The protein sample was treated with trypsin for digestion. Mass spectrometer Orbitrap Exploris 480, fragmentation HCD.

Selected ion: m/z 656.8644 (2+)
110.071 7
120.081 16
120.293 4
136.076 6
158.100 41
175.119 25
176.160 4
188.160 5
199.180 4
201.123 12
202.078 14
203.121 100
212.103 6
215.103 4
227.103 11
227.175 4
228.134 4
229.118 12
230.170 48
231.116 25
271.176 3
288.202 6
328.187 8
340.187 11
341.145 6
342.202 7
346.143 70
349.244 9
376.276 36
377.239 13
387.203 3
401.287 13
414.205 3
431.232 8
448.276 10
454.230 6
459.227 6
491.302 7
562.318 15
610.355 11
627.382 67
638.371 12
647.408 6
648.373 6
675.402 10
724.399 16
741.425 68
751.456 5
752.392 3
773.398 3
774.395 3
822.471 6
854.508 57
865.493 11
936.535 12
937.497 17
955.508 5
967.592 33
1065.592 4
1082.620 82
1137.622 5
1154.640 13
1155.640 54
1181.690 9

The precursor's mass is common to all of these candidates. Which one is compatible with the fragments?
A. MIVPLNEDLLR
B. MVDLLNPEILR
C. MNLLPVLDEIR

Answer: B

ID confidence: 0.90
Fragment ions: 203.12 (a(2)) | 1082.62 (y(9)) | 346.14 (b(3)) | 741.43 (y(6)) | 627.38 (y(5)) | 854.51 (y(7)) | 967.59 (y(8)) | 175.12 (y(1)) | 231.12 (b(2)) | 724.40 (y(6)-NH3) | 401.29 (y(3)) | 201.12 (int. DL-CO) | 229.12 (int. DL) | 227.10 (int. PE) | 610.36 (y(5)-NH3) | 340.19 (int. PEI) | 1181.69 (y(10)) | 431.23 (a(4)) | 328.19 (int. VDL) | 342.20 (int. DLL) | 459.23 (b(4)) | 288.20 (y(2)) | 454.23 (int. LNPE) | 212.10 (int. NP) | 341.15 (int. NPE) | 215.10 (int. VD) | 227.18 (int. LL) | 228.13 (int. LN) | 199.18 (int. LL-CO) | 1065.59 (y(9)-NH3) | 271.18 (y(2)-NH3)